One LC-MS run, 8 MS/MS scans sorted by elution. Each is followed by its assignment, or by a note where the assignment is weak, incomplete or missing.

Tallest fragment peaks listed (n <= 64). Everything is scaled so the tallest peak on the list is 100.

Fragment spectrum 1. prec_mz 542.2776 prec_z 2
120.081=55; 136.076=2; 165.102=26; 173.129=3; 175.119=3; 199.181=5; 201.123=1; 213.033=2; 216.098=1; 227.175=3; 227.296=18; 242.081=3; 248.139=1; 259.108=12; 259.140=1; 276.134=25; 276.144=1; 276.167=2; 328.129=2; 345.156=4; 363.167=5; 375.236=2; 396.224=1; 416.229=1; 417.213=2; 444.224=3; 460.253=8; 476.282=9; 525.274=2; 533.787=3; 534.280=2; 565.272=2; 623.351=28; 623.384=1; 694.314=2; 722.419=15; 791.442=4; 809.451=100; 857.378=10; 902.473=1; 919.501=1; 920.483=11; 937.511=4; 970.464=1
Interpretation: LLYEEW[+3.9949]AR (40%)
Matched peaks:
120.081=55 ?; 136.076=2 Imm-Y; 165.102=26 ?; 173.129=3 ?; 175.119=3 y1; 199.181=5 a2; 201.123=1 ?; 213.033=2 ?; 216.098=1 ?; 227.175=3 b2; 227.296=18 ?; 242.081=3 ?; 248.139=1 ?; 259.108=12 ?; 259.140=1 ?; 276.134=25 ?; 276.144=1 ?; 276.167=2 ?; 328.129=2 ?; 345.156=4 ?; 363.167=5 ?; 375.236=2 ?; 396.224=1 ?; 416.229=1 ?; 417.213=2 ?; 444.224=3 ?; 460.253=8 ?; 476.282=9 ?; 525.274=2 ?; 533.787=3 ?; 534.280=2 ?; 565.272=2 y4; 623.351=28 ?; 623.384=1 ?; 694.314=2 y5; 722.419=15 ?; 791.442=4 ?; 809.451=100 ?; 857.378=10 y6; 902.473=1 ?; 919.501=1 ?; 920.483=11 ?; 937.511=4 ?; 970.464=1 y7

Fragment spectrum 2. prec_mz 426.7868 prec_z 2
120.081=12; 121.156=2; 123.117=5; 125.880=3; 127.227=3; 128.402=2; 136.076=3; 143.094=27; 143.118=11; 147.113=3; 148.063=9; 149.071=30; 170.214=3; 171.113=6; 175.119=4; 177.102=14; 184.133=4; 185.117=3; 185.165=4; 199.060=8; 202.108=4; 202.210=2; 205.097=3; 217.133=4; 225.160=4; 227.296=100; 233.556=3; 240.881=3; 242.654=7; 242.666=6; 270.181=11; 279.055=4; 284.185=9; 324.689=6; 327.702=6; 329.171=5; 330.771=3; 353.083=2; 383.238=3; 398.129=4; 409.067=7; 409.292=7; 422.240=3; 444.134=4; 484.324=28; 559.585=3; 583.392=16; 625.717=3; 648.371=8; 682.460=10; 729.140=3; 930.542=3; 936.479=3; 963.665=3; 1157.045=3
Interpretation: no confident match

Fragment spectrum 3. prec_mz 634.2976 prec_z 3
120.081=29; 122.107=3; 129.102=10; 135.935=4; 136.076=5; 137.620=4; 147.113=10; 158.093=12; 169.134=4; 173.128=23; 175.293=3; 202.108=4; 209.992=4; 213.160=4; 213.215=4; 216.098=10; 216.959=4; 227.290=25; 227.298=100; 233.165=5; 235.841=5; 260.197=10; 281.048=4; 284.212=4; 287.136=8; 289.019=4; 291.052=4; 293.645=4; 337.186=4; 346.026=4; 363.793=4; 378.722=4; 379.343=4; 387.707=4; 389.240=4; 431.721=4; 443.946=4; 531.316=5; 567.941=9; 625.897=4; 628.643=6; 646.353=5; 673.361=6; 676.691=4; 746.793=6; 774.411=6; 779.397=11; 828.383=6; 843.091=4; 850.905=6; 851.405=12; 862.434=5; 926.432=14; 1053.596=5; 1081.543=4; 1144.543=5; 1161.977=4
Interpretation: NATNVEQSFMTM[+15.9949]AAEIK (85%)
Calculated monoisotopic mass: 1899.8706 Da
Matched peaks:
120.081=29 Imm-F; 122.107=3 ?; 129.102=10 y1-H2O; 135.935=4 ?; 136.076=5 ?; 137.620=4 ?; 147.113=10 y1; 158.093=12 a2; 169.134=4 ?; 173.128=23 ?; 175.293=3 ?; 202.108=4 ?; 209.992=4 ?; 213.160=4 ?; 213.215=4 ?; 216.098=10 ?; 216.959=4 ?; 227.290=25 ?; 227.298=100 ?; 233.165=5 ?; 235.841=5 ?; 260.197=10 y2; 281.048=4 ?; 284.212=4 ?; 287.136=8 b3; 289.019=4 ?; 291.052=4 ?; 293.645=4 ?; 337.186=4 ?; 346.026=4 ?; 363.793=4 ?; 378.722=4 ?; 379.343=4 ?; 387.707=4 ?; 389.240=4 y3; 431.721=4 ?; 443.946=4 ?; 531.316=5 y5; 567.941=9 ?; 625.897=4 ?; 628.643=6 ?; 646.353=5 ?; 673.361=6 ?; 676.691=4 ?; 746.793=6 ?; 774.411=6 ?; 779.397=11 y7; 828.383=6 ?; 843.091=4 ?; 850.905=6 ?; 851.405=12 ?; 862.434=5 ?; 926.432=14 ?; 1053.596=5 ?; 1081.543=4 ?; 1144.543=5 y10; 1161.977=4 ?

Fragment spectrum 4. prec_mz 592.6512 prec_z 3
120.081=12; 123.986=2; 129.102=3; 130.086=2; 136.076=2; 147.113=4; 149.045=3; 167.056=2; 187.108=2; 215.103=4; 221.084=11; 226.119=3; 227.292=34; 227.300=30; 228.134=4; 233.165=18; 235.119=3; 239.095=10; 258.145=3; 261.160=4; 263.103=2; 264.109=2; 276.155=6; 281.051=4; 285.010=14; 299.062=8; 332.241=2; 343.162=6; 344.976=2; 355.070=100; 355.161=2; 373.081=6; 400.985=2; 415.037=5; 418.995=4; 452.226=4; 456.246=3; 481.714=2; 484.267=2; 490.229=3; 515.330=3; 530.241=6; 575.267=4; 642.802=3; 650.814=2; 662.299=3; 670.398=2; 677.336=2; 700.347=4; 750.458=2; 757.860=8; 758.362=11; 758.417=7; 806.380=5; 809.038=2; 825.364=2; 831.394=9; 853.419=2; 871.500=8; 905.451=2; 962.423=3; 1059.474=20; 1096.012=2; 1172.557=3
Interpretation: H[+15.9949]QGLPQEVLNENLLR (30%); HQGLP[+15.9949]QEVLNENLLR (5%)
The peaks do not settle the modification site.
Matched peaks under the best match:
120.081=12 ?; 123.986=2 ?; 129.102=3 ?; 130.086=2 ?; 136.076=2 ?; 147.113=4 ?; 149.045=3 ?; 167.056=2 ?; 187.108=2 ?; 215.103=4 ?; 221.084=11 ?; 226.119=3 ?; 227.292=34 ?; 227.300=30 ?; 228.134=4 ?; 233.165=18 ?; 235.119=3 ?; 239.095=10 ?; 258.145=3 ?; 261.160=4 ?; 263.103=2 ?; 264.109=2 b2-H2O; 276.155=6 ?; 281.051=4 ?; 285.010=14 ?; 299.062=8 ?; 332.241=2 ?; 343.162=6 ?; 344.976=2 ?; 355.070=100 ?; 355.161=2 ?; 373.081=6 ?; 400.985=2 ?; 415.037=5 ?; 418.995=4 ?; 452.226=4 b4; 456.246=3 ?; 481.714=2 ?; 484.267=2 ?; 490.229=3 ?; 515.330=3 y4; 530.241=6 ?; 575.267=4 ?; 642.802=3 ?; 650.814=2 ?; 662.299=3 ?; 670.398=2 ?; 677.336=2 b6; 700.347=4 ?; 750.458=2 ?; 757.860=8 ?; 758.362=11 ?; 758.417=7 y6; 806.380=5 b7; 809.038=2 ?; 825.364=2 ?; 831.394=9 ?; 853.419=2 ?; 871.500=8 y7; 905.451=2 b8; 962.423=3 ?; 1059.474=20 ?; 1096.012=2 ?; 1172.557=3 ?

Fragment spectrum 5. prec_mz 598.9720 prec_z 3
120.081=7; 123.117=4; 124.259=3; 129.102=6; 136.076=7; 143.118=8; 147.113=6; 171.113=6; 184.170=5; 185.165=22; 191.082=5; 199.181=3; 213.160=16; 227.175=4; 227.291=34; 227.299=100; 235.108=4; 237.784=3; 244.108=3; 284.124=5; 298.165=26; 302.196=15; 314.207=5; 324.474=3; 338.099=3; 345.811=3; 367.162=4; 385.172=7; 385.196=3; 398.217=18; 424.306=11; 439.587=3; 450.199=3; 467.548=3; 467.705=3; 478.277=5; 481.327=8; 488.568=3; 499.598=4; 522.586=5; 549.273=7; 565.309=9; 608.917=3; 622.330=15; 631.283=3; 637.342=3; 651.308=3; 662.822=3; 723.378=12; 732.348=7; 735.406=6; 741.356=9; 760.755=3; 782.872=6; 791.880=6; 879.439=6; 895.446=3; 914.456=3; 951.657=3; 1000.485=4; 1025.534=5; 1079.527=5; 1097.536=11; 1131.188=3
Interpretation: LVTPGETPSW[+3.9949]TGSGFVR (90%)
Calculated monoisotopic mass: 1793.8948 Da
Matched peaks:
120.081=7 Imm-F; 123.117=4 ?; 124.259=3 ?; 129.102=6 ?; 136.076=7 ?; 143.118=8 ?; 147.113=6 ?; 171.113=6 ?; 184.170=5 ?; 185.165=22 a2; 191.082=5 ?; 199.181=3 ?; 213.160=16 b2; 227.175=4 ?; 227.291=34 ?; 227.299=100 ?; 235.108=4 ?; 237.784=3 ?; 244.108=3 ?; 284.124=5 PGE internal; 298.165=26 ?; 302.196=15 ?; 314.207=5 b3; 324.474=3 ?; 338.099=3 ?; 345.811=3 ?; 367.162=4 ?; 385.172=7 TPGE internal; 385.196=3 ?; 398.217=18 ?; 424.306=11 ?; 439.587=3 ?; 450.199=3 ?; 467.548=3 ?; 467.705=3 ?; 478.277=5 y4; 481.327=8 ?; 488.568=3 ?; 499.598=4 ?; 522.586=5 ?; 549.273=7 y10^2+; 565.309=9 y5; 608.917=3 ?; 622.330=15 y6; 631.283=3 ?; 637.342=3 ?; 651.308=3 ?; 662.822=3 ?; 723.378=12 y7; 732.348=7 y14-H2O^2+; 735.406=6 ?; 741.356=9 y14^2+; 760.755=3 ?; 782.872=6 y15-H2O^2+; 791.880=6 y15^2+; 879.439=6 ?; 895.446=3 y8-H2O; 914.456=3 ?; 951.657=3 ?; 1000.485=4 y9; 1025.534=5 ?; 1079.527=5 y10-H2O; 1097.536=11 y10; 1131.188=3 ?

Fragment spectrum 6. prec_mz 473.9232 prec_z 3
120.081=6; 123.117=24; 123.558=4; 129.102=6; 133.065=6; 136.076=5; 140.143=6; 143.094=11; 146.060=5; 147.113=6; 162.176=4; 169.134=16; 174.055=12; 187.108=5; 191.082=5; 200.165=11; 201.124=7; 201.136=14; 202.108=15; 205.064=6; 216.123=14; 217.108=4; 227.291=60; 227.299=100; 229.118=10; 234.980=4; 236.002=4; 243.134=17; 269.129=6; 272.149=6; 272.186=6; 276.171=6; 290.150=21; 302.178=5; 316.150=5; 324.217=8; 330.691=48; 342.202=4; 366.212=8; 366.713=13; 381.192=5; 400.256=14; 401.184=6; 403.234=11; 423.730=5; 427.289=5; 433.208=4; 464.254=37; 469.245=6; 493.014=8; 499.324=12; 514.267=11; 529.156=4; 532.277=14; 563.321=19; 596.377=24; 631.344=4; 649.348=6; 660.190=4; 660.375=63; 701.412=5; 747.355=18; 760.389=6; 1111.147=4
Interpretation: VW[+3.9949]LEVEPVGM[+15.9949]LK (90%)
Calculated monoisotopic mass: 1418.7479 Da
Matched peaks:
120.081=6 ?; 123.117=24 ?; 123.558=4 ?; 129.102=6 y1-H2O; 133.065=6 ?; 136.076=5 ?; 140.143=6 ?; 143.094=11 ?; 146.060=5 ?; 147.113=6 y1; 162.176=4 ?; 169.134=16 ?; 174.055=12 ?; 187.108=5 ?; 191.082=5 ?; 200.165=11 ?; 201.124=7 ?; 201.136=14 ?; 202.108=15 ?; 205.064=6 ?; 216.123=14 ?; 217.108=4 ?; 227.291=60 ?; 227.299=100 ?; 229.118=10 ?; 234.980=4 ?; 236.002=4 ?; 243.134=17 ?; 269.129=6 ?; 272.149=6 ?; 272.186=6 ?; 276.171=6 ?; 290.150=21 b2; 302.178=5 ?; 316.150=5 ?; 324.217=8 ?; 330.691=48 y6^2+; 342.202=4 LEV internal; 366.212=8 ?; 366.713=13 ?; 381.192=5 ?; 400.256=14 y4-CH4SO; 401.184=6 PVGM[+15.9949] internal; 403.234=11 b3; 423.730=5 ?; 427.289=5 ?; 433.208=4 W[+3.9949]LE internal; 464.254=37 y4; 469.245=6 ?; 493.014=8 ?; 499.324=12 y5-CH4SO; 514.267=11 b4-H2O; 529.156=4 ?; 532.277=14 b4; 563.321=19 y5; 596.377=24 y6-CH4SO; 631.344=4 b5; 649.348=6 ?; 660.190=4 ?; 660.375=63 y6; 701.412=5 ?; 747.355=18 ?; 760.389=6 b6; 1111.147=4 ?

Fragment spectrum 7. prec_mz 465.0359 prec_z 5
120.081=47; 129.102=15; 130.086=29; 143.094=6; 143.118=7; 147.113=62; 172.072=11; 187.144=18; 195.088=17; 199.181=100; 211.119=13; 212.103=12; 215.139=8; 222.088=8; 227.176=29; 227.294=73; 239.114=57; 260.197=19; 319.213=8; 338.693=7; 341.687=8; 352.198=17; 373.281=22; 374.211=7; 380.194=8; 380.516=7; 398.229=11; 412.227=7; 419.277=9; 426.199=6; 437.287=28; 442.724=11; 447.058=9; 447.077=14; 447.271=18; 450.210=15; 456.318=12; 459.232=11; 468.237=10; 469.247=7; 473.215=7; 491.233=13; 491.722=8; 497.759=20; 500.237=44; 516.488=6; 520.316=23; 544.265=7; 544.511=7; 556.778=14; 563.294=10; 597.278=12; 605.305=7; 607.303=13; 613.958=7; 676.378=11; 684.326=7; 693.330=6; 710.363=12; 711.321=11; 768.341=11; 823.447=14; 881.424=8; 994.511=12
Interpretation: IITHPNFNGNTLDNDIM[+15.9949]LIK and a sodium ion in place of a proton (+21.982 Da), position not fixed by the fragments (90%)
Matched peaks:
120.081=47 Imm-F; 129.102=15 y1-H2O; 130.086=29 y1-NH3; 143.094=6 ?; 143.118=7 ?; 147.113=62 y1; 172.072=11 NG internal; 187.144=18 y3^2+; 195.088=17 ?; 199.181=100 a2; 211.119=13 TH-CO internal; 212.103=12 PN internal; 215.139=8 IT internal; 222.088=8 ?; 227.176=29 b2; 227.294=73 ?; 239.114=57 TH internal; 260.197=19 y2; 319.213=8 ?; 338.693=7 b6^2+; 341.687=8 ?; 352.198=17 ITH internal; 373.281=22 y3; 374.211=7 IM[+15.9949]L internal; 380.194=8 ?; 380.516=7 ?; 398.229=11 ?; 412.227=7 b7^2+; 419.277=9 ?; 426.199=6 ?; 437.287=28 ?; 442.724=11 ?; 447.058=9 ?; 447.077=14 ?; 447.271=18 b4-H2O; 450.210=15 THPN internal; 456.318=12 y4-CH4SO; 459.232=11 ?; 468.237=10 ?; 469.247=7 b8^2+; 473.215=7 PNFN internal; 491.233=13 y8-H2O^2+; 491.722=8 ?; 497.759=20 b9^2+; 500.237=44 ?; 516.488=6 ?; 520.316=23 y4; 544.265=7 ?; 544.511=7 ?; 556.778=14 ?; 563.294=10 ?; 597.278=12 ?; 605.305=7 b11^2+; 607.303=13 y10^2+; 613.958=7 ?; 676.378=11 b6; 684.326=7 y12-NH3^2+; 693.330=6 ?; 710.363=12 ?; 711.321=11 ?; 768.341=11 ?; 823.447=14 b7; 881.424=8 ?; 994.511=12 b9

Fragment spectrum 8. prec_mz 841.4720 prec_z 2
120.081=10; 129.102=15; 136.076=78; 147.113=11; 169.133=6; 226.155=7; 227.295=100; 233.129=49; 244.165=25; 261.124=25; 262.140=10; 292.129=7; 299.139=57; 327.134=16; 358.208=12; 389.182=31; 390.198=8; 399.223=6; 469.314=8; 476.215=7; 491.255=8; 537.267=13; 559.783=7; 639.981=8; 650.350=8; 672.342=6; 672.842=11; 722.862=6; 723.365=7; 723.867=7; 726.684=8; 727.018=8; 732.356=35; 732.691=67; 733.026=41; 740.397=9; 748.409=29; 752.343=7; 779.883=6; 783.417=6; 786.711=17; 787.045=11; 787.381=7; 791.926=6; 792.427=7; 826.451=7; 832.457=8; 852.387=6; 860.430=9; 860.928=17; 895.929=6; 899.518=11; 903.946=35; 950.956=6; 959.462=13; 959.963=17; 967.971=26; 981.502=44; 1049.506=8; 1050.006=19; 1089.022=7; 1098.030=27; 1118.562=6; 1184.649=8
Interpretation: VVAEVGDIPTVLVQN[+0.9840]K (55%)
Matched peaks:
120.081=10 ?; 129.102=15 y1-H2O; 136.076=78 ?; 147.113=11 y1; 169.133=6 ?; 226.155=7 ?; 227.295=100 ?; 233.129=49 ?; 244.165=25 ?; 261.124=25 ?; 262.140=10 y2; 292.129=7 ?; 299.139=57 ?; 327.134=16 ?; 358.208=12 ?; 389.182=31 ?; 390.198=8 y3; 399.223=6 b4; 469.314=8 ?; 476.215=7 ?; 491.255=8 ?; 537.267=13 ?; 559.783=7 ?; 639.981=8 ?; 650.350=8 ?; 672.342=6 ?; 672.842=11 ?; 722.862=6 ?; 723.365=7 ?; 723.867=7 ?; 726.684=8 ?; 727.018=8 ?; 732.356=35 ?; 732.691=67 ?; 733.026=41 ?; 740.397=9 ?; 748.409=29 ?; 752.343=7 ?; 779.883=6 ?; 783.417=6 b8; 786.711=17 ?; 787.045=11 ?; 787.381=7 ?; 791.926=6 ?; 792.427=7 ?; 826.451=7 ?; 832.457=8 precursor-H2O^2+; 852.387=6 ?; 860.430=9 ?; 860.928=17 ?; 895.929=6 ?; 899.518=11 y8; 903.946=35 ?; 950.956=6 ?; 959.462=13 ?; 959.963=17 ?; 967.971=26 ?; 981.502=44 ?; 1049.506=8 ?; 1050.006=19 ?; 1089.022=7 ?; 1098.030=27 ?; 1118.562=6 ?; 1184.649=8 y11

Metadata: Taxon: Homo sapiens. Proteins were cut into peptides with trypsin. Fragment spectra were generated by HCD and measured on Orbitrap Exploris 480.